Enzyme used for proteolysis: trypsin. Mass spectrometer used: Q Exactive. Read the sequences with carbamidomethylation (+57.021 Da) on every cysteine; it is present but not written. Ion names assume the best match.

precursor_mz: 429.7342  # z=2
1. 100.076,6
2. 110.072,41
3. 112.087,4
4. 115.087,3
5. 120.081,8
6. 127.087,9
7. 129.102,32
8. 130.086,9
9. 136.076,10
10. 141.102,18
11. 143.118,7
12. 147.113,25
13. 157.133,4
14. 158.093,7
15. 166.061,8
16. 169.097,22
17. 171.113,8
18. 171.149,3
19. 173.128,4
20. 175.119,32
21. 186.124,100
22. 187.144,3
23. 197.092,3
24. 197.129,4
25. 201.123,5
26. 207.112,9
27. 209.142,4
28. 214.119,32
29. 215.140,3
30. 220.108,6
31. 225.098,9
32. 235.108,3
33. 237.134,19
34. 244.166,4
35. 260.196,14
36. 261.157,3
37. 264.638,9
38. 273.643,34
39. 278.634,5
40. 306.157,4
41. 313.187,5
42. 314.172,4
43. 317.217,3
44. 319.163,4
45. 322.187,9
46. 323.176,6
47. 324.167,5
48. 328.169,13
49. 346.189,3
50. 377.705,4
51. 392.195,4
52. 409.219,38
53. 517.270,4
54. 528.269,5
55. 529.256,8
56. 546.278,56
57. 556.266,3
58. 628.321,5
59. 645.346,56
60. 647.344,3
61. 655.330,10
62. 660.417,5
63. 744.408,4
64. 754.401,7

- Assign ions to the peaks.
  175.12  y(1) +R
322.19  y(2) +F
409.22  y(3) +S
546.28  y(4) +H
273.64  y(4)^2
645.35  y(5) +V
323.18  y(5)^2
744.41  y(6) +V
214.12  b(2) +NV
313.19  b(3) +V
158.09  y(1)-17
392.20  y(3)-17
528.27  y(4)-18
529.26  y(4)-17
264.64  y(4)-18^2
628.32  y(5)-17
314.17  y(5)-18^2
197.09  b(2)-17
186.12  a(2)
207.11  int SF-28
225.10  int HS
235.11  int SF
237.13  int VH
306.16  int VHS-18
324.17  int VHS
110.07  H immonium
112.09  R-17 immonium
120.08  F immonium

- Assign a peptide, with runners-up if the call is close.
  NVVHSFR, 0.99